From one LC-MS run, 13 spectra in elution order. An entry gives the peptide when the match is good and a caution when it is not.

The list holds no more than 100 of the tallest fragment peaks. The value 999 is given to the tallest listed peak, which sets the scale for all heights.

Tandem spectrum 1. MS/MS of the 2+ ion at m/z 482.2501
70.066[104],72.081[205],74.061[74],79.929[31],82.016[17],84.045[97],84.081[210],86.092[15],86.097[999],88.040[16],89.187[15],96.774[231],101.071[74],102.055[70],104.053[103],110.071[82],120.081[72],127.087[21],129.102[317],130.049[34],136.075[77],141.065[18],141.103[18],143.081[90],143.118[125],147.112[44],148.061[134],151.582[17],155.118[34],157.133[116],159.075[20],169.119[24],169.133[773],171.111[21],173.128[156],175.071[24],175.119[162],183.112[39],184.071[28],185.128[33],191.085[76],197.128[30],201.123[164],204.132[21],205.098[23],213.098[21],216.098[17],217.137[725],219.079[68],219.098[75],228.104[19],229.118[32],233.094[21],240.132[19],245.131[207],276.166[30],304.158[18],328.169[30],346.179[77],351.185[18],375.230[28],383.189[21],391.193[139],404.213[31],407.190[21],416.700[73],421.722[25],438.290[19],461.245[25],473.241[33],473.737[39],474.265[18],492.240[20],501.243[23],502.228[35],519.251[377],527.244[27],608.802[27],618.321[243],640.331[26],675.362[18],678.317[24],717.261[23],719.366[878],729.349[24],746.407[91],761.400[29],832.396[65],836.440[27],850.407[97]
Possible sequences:
* LMTVQSER | confident, 99%
Elemental formula: C39H70N12O14S | Matched intensity: 59% | Cleavages seen: 7 of 7
Identified fragments: 175.119 [y1]; 304.158 [y2]; 391.193 [y3]; 519.251 [y4]; 618.321 [y5]; 719.366 [y6]; 850.407 [y7]; 245.131 [b2]; 346.179 [b3]; 501.243 [y4-H2O]; 502.228 [y4-NH3]; 351.185 [y6-H2O^2+]; 832.396 [y7-H2O]; 416.700 [y7-H2O^2+]; 328.169 [b3-H2O]; 217.137 [a2]; 473.241 [prec-H2O^2+]; 473.737 [prec-NH3^2+]; 173.128 [TV-CO internal]; 183.112 [TV-H2O internal]; 201.123 [TV internal]; 205.098 [MT-CO internal]; 216.098 [QS internal]; 233.094 [MT internal]; 72.081 [V immonium]; 74.061 [T immonium]; 84.045 [E-H2O immonium]; 86.097 [L/I immonium]; 101.071 [Q immonium]; 102.055 [E immonium]; 104.053 [M immonium]

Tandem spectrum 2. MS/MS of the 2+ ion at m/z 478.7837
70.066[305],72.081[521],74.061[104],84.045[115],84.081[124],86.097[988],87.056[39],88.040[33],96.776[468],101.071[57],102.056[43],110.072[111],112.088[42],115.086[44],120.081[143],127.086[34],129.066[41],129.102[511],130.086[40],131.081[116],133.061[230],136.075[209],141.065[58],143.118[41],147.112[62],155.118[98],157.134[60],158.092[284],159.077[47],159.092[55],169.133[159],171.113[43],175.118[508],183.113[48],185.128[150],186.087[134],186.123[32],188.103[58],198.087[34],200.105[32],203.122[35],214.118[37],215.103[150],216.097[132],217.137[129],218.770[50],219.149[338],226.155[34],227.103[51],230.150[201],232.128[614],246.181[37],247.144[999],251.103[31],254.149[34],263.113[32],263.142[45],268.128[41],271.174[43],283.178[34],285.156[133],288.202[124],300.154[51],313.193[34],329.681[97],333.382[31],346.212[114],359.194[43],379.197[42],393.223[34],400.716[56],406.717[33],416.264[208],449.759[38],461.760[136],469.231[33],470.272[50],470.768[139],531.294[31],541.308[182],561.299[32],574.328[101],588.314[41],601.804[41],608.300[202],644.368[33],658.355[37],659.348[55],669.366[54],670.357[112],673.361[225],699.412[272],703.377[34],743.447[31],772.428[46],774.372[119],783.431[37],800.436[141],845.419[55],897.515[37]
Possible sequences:
* (cam)-RVLDQIR | leaning, 75%
Identified fragments: 175.118 [y1]; 288.202 [y2]; 416.264 [y3]; 531.294 [y4]; 644.368 [y5]; 743.447 [y6]; 313.193 [b2]; 541.308 [b4]; 669.366 [b5]; 158.092 [y1-NH3]; 271.174 [y2-NH3]; 470.272 [prec-NH3^2+]; 72.081 [V immonium]; 84.045 [Q-NH3 immonium]; 86.097 [L/I immonium]; 88.040 [D immonium]; 101.071 [Q immonium]; 112.088 [R-NH3 immonium]

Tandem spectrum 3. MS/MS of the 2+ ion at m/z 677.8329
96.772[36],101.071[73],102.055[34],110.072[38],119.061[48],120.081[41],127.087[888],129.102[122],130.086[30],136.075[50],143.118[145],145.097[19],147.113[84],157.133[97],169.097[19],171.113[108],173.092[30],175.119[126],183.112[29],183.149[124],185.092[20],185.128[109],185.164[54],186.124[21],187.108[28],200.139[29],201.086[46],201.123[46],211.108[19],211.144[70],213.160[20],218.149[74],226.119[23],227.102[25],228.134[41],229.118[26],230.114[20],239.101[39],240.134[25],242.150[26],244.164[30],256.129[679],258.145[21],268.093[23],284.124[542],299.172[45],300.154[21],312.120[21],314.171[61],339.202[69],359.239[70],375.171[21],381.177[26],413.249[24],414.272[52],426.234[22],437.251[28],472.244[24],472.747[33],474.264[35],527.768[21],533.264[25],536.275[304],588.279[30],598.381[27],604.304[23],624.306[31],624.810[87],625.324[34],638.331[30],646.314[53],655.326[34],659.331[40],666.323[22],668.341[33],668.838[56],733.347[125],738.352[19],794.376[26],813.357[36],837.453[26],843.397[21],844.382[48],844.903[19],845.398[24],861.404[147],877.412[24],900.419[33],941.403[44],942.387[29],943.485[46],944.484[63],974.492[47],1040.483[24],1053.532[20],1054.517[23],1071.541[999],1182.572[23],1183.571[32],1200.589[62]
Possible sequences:
* (cam)-PEPIQSGDDALR | leaning, 75%
Identified fragments: 175.119 [y1]; 359.239 [y3]; 474.264 [y4]; 646.314 [y6]; 733.347 [y7]; 861.404 [y8]; 974.492 [y9]; 1071.541 [y10]; 536.275 [y10^2+]; 1200.589 [y11]; 284.124 [b2]; 381.177 [b3]; 843.397 [y8-H2O]; 844.382 [y8-NH3]; 1053.532 [y10-H2O]; 1054.517 [y10-NH3]; 1182.572 [y11-H2O]; 604.304 [b5-H2O]; 127.087 [a1]; 256.129 [a2]; 157.133 [AL-CO internal]; 183.149 [PI-CO internal]; 185.128 [AL internal]; 211.144 [PI internal]; 227.102 [EP internal]; 242.150 [IQ internal]; 300.154 [DAL internal]; 339.202 [PIQ internal]; 426.234 [PIQS internal]; 101.071 [Q immonium]; 102.055 [E immonium]; 1183.571 [y11-H2O iso1]

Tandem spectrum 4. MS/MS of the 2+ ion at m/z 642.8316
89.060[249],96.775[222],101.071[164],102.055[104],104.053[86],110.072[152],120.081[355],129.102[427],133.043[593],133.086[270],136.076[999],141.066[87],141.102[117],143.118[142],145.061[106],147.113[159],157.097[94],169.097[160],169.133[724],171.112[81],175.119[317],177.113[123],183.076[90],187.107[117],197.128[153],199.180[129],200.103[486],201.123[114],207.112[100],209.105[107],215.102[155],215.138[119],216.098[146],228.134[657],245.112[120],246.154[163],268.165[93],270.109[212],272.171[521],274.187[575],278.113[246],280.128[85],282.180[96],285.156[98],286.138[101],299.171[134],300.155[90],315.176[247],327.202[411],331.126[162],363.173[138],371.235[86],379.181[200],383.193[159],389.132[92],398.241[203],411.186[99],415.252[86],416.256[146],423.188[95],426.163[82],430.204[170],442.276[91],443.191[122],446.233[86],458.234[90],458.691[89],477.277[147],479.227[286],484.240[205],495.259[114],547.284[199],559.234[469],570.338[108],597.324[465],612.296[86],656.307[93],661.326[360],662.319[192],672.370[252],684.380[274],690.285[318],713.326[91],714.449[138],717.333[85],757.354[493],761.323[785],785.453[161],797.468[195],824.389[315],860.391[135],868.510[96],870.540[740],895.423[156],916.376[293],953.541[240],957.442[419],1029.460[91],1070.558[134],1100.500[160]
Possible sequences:
* VDSDALNQAVPR | fairly confident, 90%
Elemental formula: C53H89N17O20 | Matched intensity: 10% | Cleavages seen: 9 of 11
Identified fragments: 175.119 [y1]; 272.171 [y2]; 371.235 [y3]; 442.276 [y4]; 570.338 [y5]; 684.380 [y6]; 797.468 [y7]; 868.510 [y8]; 1070.558 [y10]; 215.102 [b2]; 187.107 [a2]; 101.071 [Q immonium]

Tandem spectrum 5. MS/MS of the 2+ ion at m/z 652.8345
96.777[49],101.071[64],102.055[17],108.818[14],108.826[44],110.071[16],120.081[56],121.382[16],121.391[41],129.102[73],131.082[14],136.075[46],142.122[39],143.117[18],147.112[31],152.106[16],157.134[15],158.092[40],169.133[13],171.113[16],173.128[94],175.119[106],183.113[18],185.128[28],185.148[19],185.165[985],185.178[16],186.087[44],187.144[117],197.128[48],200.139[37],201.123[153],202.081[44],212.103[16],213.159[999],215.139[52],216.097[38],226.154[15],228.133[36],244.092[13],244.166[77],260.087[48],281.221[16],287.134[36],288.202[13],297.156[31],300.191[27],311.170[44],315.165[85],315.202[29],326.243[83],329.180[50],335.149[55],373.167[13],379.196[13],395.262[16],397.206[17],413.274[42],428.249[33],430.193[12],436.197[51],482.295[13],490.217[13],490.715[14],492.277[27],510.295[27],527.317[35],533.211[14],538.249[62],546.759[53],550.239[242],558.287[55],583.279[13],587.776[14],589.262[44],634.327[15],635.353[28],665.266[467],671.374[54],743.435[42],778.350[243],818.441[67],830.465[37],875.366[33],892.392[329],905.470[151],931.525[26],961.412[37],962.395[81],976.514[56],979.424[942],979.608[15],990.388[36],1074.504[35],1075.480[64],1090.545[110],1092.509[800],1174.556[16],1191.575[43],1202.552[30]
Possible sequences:
* LVISNLDNTC(cam)R | confident, 99%
Elemental formula: C53H93N17O19S | Matched intensity: 75% | Cleavages seen: 10 of 10
Identified fragments: 175.119 [y1]; 335.149 [y2]; 436.197 [y3]; 550.239 [y4]; 665.266 [y5]; 778.350 [y6]; 892.392 [y7]; 979.424 [y8]; 490.217 [y8^2+]; 1092.509 [y9]; 546.759 [y9^2+]; 1191.575 [y10]; 213.159 [b2]; 326.243 [b3]; 413.274 [b4]; 527.317 [b5]; 158.092 [y1-NH3]; 533.211 [y4-NH3]; 875.366 [y7-NH3]; 961.412 [y8-H2O]; 962.395 [y8-NH3]; 1074.504 [y9-H2O]; 1075.480 [y9-NH3]; 538.249 [y9-NH3^2+]; 1174.556 [y10-NH3]; 587.776 [y10-NH3^2+]; 395.262 [b4-H2O]; 510.295 [b5-NH3]; 185.165 [a2]; 173.128 [IS-CO internal]; 183.113 [IS-H2O internal]; 200.139 [NL-CO internal]; 201.123 [IS internal]; 202.081 [SN internal]; 216.097 [NT internal]; 228.133 [NL internal]; 297.156 [ISN-H2O internal]; 300.191 [VIS internal]; 315.165 [ISN internal]; 428.249 [ISNL internal]; 430.193 [SNLD internal]; 490.715 [y8^2+ iso1]

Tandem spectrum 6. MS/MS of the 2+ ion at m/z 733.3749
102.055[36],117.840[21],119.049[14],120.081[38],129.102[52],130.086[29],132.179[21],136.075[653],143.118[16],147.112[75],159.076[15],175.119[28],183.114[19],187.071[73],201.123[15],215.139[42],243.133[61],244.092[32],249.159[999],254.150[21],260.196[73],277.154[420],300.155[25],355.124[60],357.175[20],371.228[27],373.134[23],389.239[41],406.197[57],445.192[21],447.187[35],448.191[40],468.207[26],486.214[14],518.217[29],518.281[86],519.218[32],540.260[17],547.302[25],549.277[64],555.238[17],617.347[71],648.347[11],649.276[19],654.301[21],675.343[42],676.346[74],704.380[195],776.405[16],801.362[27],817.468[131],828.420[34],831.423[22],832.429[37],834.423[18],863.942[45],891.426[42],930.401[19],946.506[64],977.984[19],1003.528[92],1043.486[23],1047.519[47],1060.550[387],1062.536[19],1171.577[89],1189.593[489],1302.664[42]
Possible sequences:
* LSAFGVDQVPYNR | leaning, 80%
Identified fragments: 175.119 [y1]; 549.277 [y4]; 648.347 [y5]; 776.405 [y6]; 891.426 [y7]; 1047.519 [y9]; 201.123 [b2]; 183.114 [b2-H2O]; 254.150 [b3-H2O]; 120.081 [F immonium]; 136.075 [Y immonium]

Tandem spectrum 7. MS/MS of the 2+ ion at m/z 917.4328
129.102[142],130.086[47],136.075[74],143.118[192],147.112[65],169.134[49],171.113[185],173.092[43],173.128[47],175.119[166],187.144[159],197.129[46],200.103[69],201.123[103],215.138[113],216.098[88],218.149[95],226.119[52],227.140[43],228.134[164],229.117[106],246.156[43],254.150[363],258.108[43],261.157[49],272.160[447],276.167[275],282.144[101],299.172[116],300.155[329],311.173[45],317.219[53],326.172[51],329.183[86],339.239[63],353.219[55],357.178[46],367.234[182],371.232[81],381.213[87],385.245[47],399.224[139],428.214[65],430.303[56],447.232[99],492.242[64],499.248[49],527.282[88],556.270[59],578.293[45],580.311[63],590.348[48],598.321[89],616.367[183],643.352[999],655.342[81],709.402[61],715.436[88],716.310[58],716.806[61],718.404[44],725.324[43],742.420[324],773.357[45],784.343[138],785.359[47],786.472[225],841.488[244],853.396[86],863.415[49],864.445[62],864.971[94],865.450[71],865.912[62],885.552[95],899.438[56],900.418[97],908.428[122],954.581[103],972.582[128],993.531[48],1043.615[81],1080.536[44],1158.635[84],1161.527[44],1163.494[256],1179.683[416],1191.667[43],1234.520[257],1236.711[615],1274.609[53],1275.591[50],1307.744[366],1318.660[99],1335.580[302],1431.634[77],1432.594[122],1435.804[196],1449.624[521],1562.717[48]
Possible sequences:
* EANGGSC(cam)DASVAVGELVAK | fairly confident, 90%
Elemental formula: C74H124N22O30S | Matched intensity: 13% | Cleavages seen: 12 of 18
Identified fragments: 147.112 [y1]; 218.149 [y2]; 317.219 [y3]; 430.303 [y4]; 616.367 [y6]; 715.436 [y7]; 786.472 [y8]; 885.552 [y9]; 972.582 [y10]; 1043.615 [y11]; 1158.635 [y12]; 1318.660 [y13]; 129.102 [y1-H2O]; 130.086 [y1-NH3]; 201.123 [y2-NH3]; 173.092 [a2]; 908.428 [prec-H2O^2+]

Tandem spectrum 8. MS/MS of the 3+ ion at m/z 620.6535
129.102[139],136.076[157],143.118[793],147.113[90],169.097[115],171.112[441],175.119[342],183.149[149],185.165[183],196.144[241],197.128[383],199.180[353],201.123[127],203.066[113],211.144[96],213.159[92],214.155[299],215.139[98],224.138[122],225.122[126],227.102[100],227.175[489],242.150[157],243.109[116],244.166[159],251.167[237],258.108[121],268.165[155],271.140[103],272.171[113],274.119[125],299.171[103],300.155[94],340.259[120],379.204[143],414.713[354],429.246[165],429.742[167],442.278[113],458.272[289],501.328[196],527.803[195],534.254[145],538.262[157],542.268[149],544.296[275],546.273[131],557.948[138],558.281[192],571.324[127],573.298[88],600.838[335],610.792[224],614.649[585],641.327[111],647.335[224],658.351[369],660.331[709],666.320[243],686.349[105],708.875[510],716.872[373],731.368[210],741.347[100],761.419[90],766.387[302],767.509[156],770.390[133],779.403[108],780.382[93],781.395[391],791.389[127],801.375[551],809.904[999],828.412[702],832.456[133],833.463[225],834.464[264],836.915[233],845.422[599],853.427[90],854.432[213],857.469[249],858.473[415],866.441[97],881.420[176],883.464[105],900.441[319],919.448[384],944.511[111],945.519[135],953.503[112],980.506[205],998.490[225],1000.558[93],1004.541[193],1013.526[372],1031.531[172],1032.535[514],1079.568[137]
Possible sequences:
* AVQELVEQLPASDSVPR + a sodium ion in place of a proton (+21.982 Da) (site open) | fairly confident, 90%
Identified fragments: 175.119 [y1]; 272.171 [y2]; 458.272 [y4]; 573.298 [y5]; 660.331 [y6]; 731.368 [y7]; 828.412 [y8]; 414.713 [y8^2+]; 610.792 [y11^2+]; 716.872 [y13^2+]; 781.395 [y14^2+]; 845.422 [y15^2+]; 171.112 [b2]; 299.171 [b3]; 791.389 [b7]; 919.448 [b8]; 1032.535 [b9]; 836.915 [y15-NH3^2+]; 143.118 [a2]; 1004.541 [a9]; 614.649 [prec-H2O^3+]

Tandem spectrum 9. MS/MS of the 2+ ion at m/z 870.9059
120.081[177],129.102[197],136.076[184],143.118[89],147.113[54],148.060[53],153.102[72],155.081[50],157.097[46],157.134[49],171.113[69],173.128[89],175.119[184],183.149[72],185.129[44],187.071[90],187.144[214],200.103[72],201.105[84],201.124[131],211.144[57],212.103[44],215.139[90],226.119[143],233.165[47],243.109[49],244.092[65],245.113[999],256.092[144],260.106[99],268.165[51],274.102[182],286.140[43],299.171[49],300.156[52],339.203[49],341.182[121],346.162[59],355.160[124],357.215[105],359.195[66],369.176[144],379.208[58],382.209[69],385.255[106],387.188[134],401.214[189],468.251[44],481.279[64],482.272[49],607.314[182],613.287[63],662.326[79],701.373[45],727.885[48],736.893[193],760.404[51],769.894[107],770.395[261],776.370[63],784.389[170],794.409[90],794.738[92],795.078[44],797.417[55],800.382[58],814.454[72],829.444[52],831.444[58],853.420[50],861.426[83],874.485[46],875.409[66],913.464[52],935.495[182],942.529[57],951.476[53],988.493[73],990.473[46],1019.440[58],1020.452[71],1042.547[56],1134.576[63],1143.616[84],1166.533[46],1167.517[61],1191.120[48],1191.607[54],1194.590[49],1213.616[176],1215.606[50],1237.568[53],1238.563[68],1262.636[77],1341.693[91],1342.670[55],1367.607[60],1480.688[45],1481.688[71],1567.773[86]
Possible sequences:
* VC(cam)LEAFDQNPADFGR isolated at M+2 | leaning, 80%
Identified fragments: 175.119 [y1]; 379.208 [y3]; 662.326 [y6]; 776.370 [y7]; 1019.440 [y9]; 1166.533 [y10]; 1237.568 [y11]; 260.106 [b2]; 120.081 [F immonium]; 1020.452 [y9 iso1]; 1238.563 [y11 iso1]

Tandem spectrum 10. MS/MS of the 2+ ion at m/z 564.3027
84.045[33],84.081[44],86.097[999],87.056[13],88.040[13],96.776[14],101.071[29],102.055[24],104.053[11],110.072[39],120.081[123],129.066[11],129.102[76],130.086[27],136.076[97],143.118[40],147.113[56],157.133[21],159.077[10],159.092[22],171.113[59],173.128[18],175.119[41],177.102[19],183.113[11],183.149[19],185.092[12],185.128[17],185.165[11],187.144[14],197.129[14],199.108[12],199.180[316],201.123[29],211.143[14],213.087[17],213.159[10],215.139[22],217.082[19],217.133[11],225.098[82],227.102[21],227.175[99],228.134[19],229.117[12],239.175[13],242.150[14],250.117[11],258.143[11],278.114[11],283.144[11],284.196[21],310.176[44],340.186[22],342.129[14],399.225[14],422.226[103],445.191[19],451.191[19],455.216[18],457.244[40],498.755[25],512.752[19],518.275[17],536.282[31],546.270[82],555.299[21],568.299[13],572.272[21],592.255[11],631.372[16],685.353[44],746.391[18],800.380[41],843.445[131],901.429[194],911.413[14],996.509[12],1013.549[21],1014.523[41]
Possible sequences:
* LLTDLDFYK | confident, 99%
Elemental formula: C54H82N10O16 | Matched intensity: 65% | Cleavages seen: 8 of 8
Identified fragments: 147.113 [y1]; 310.176 [y2]; 457.244 [y3]; 572.272 [y4]; 685.353 [y5]; 800.380 [y6]; 901.429 [y7]; 1014.523 [y8]; 227.175 [b2]; 129.102 [y1-H2O]; 130.086 [y1-NH3]; 996.509 [y8-H2O]; 498.755 [y8-H2O^2+]; 199.180 [a2]; 555.299 [prec-H2O^2+]; 187.144 [LT-CO internal]; 197.129 [LT-H2O internal]; 201.123 [DL-CO internal]; 215.139 [LT internal]; 217.082 [TD internal]; 229.117 [DL internal]; 445.191 [TDLD internal]; 84.081 [K-NH3 immonium]; 86.097 [L/I immonium]; 88.040 [D immonium]; 120.081 [F immonium]; 136.076 [Y immonium]

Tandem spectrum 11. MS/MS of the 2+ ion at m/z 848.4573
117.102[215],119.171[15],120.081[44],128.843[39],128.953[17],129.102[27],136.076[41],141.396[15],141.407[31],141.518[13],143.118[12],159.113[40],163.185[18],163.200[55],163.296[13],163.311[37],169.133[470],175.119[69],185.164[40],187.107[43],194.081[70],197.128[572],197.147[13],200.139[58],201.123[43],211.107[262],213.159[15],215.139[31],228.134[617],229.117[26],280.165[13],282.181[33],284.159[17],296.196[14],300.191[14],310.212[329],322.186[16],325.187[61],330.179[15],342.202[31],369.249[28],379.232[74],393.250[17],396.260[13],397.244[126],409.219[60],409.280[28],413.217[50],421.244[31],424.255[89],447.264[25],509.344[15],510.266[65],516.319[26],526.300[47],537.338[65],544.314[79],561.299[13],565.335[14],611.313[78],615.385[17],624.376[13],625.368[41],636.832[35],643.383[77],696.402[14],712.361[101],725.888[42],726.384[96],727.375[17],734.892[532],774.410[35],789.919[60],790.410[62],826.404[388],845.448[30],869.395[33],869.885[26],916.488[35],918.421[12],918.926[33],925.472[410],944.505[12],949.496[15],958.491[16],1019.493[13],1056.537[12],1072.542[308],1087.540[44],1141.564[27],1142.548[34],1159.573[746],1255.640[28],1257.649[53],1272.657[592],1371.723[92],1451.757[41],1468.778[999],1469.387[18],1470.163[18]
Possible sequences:
* VQPVLSFVNTTTSFR | confident, 99%
Elemental formula: C77H122N20O23 | Matched intensity: 82% | Cleavages seen: 13 of 14
Identified fragments: 175.119 [y1]; 322.186 [y2]; 409.219 [y3]; 510.266 [y4]; 611.313 [y5]; 712.361 [y6]; 826.404 [y7]; 925.472 [y8]; 1072.542 [y9]; 1159.573 [y10]; 1272.657 [y11]; 636.832 [y11^2+]; 1371.723 [y12]; 1468.778 [y13]; 734.892 [y13^2+]; 228.134 [b2]; 325.187 [b3]; 424.255 [b4]; 537.338 [b5]; 624.376 [b6]; 1141.564 [y10-H2O]; 1142.548 [y10-NH3]; 1255.640 [y11-NH3]; 1451.757 [y13-NH3]; 725.888 [y13-H2O^2+]; 726.384 [y13-NH3^2+]; 789.919 [y14-H2O^2+]; 790.410 [y14-NH3^2+]; 211.107 [b2-NH3]; 200.139 [a2]; 396.260 [a4]; 509.344 [a5]; 169.133 [PV-CO internal]; 185.164 [VL-CO internal]; 197.128 [PV internal]; 201.123 [LS internal]; 213.159 [VL internal]; 282.181 [VLS-H2O internal]; 300.191 [VLS internal]; 310.212 [PVL internal]; 397.244 [PVLS internal]; 544.314 [PVLSF internal]; 643.383 [PVLSFV internal]; 120.081 [F immonium]

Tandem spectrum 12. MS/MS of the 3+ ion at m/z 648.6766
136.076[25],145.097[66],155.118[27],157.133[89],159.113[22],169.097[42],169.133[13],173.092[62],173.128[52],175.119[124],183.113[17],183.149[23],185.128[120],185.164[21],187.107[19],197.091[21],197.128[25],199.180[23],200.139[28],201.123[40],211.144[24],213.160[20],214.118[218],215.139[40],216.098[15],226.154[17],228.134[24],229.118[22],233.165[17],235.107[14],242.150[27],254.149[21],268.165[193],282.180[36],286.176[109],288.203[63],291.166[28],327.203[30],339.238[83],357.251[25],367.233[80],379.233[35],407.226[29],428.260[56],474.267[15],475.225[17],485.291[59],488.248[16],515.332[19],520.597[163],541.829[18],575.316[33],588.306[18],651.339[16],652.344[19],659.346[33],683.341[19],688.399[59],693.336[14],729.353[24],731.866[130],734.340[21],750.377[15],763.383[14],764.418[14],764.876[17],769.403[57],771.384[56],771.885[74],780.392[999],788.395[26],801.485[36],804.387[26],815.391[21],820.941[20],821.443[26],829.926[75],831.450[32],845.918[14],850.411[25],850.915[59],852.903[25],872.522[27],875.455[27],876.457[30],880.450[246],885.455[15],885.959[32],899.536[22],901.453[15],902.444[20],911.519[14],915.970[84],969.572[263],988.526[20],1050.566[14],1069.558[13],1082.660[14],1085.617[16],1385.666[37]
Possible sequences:
* IATVPPSLNGALEALNADR with a sodium ion in place of a proton (+21.982 Da); the site is not settled | fairly confident, 90%
Identified fragments: 175.119 [y1]; 475.225 [y4]; 588.306 [y5]; 659.346 [y6]; 683.341 [y13^2+]; 731.866 [y14^2+]; 780.392 [y15^2+]; 829.926 [y16^2+]; 880.450 [y17^2+]; 915.970 [y18^2+]; 185.128 [b2]; 286.176 [b3]; 771.384 [y15-H2O^2+]; 771.885 [y15-NH3^2+]; 268.165 [b3-H2O]; 367.233 [b4-H2O]; 157.133 [a2]; 145.097 [AT-CO internal]; 169.133 [VP-CO internal]; 173.092 [AT internal]; 173.128 [TV-CO internal]; 183.113 [TV-H2O internal]; 197.128 [VP internal]; 200.139 [LN-CO internal]; 201.123 [TV internal]; 228.134 [LN internal]; 242.150 [GAL internal]

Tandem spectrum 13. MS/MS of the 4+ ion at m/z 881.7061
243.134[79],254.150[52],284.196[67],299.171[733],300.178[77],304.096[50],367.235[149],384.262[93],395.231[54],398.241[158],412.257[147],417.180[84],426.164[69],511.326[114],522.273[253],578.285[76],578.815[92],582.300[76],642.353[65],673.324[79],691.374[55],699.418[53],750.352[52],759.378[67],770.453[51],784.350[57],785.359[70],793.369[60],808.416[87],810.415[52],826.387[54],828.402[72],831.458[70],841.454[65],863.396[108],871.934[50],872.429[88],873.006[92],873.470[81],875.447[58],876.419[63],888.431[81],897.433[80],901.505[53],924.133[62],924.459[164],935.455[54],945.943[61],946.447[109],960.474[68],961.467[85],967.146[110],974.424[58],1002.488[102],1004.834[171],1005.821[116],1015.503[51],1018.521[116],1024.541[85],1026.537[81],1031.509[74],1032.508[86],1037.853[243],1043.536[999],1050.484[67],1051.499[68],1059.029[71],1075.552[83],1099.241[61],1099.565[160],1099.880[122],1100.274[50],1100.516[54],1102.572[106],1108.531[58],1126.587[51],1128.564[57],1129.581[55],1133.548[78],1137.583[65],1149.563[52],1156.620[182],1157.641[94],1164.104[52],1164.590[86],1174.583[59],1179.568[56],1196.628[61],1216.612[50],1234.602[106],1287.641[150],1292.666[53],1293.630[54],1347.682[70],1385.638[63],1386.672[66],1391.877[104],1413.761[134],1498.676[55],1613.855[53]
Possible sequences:
* INAIVIEGEQEAHDNYISLGSLIPDQKDELAK isolated at M+1 | fairly confident, 90%
Elemental formula: C154H248N40O54 | Matched intensity: 44% | Cleavages seen: 15 of 31
Identified fragments: 831.458 [y7]; 1043.536 [y9]; 522.273 [y9^2+]; 1156.620 [y10]; 578.815 [y10^2+]; 1413.761 [y13]; 1613.855 [y15]; 1128.564 [y20^2+]; 1164.104 [y21^2+]; 1292.666 [y23^2+]; 924.133 [y25^3+]; 967.146 [y26^3+]; 1004.834 [y27^3+]; 1037.853 [y28^3+]; 1075.552 [y29^3+]; 1099.241 [y30^3+]; 299.171 [b3]; 412.257 [b4]; 511.326 [b5]; 1196.628 [b11]; 1102.572 [b30^3+]; 395.231 [b4-NH3]; 946.447 [b17-H2O^2+]; 384.262 [a4]; 243.134 [IE internal]; 284.196 [AIV internal]; 398.241 [NAIV internal]

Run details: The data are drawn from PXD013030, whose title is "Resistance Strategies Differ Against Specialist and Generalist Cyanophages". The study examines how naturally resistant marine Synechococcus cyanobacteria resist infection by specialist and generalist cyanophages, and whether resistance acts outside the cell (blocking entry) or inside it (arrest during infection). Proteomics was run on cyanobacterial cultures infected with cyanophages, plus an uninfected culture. Proteolysis was carried out with trypsin. The mass spectrometer used was Q Exactive, with HCD as the fragmentation method.